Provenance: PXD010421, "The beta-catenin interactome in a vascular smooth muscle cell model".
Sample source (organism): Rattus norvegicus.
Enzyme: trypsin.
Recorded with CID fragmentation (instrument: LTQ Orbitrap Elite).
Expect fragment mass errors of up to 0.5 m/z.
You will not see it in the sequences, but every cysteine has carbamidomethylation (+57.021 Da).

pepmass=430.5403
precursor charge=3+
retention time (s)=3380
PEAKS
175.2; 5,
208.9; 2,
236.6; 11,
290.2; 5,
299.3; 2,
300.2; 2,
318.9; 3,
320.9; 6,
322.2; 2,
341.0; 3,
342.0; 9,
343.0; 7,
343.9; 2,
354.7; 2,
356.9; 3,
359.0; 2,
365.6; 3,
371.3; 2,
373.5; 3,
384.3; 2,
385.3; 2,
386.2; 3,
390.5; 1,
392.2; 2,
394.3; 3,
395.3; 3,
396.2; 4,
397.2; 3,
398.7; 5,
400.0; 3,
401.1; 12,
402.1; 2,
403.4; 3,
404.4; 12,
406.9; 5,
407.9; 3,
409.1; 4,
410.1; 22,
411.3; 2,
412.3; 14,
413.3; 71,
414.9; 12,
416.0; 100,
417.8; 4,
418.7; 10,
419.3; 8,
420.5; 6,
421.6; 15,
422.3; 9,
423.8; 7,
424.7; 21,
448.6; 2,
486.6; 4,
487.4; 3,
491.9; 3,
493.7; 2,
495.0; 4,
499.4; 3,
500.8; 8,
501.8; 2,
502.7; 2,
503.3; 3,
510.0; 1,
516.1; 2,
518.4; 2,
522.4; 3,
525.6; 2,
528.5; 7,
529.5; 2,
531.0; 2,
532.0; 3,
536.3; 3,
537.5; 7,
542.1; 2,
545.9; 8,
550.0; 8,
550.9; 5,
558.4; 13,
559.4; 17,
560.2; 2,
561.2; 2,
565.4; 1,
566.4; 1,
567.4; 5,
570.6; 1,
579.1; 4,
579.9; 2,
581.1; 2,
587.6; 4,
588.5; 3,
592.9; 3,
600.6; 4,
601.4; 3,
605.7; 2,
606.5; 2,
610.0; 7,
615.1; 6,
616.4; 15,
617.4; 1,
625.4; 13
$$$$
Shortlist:
* ATLYVTAIEDR plus a calcium ion in place of two protons (+37.947 Da), site not determined - 40%
* another sequence or form - 60%
Fragment matches: y1 175.2; y2 290.2; y7-H2O 2+ 412.3; y7 2+ 421.6; prec-H2O 3+ 424.7; b10 2+ 558.4; y9 2+ 559.4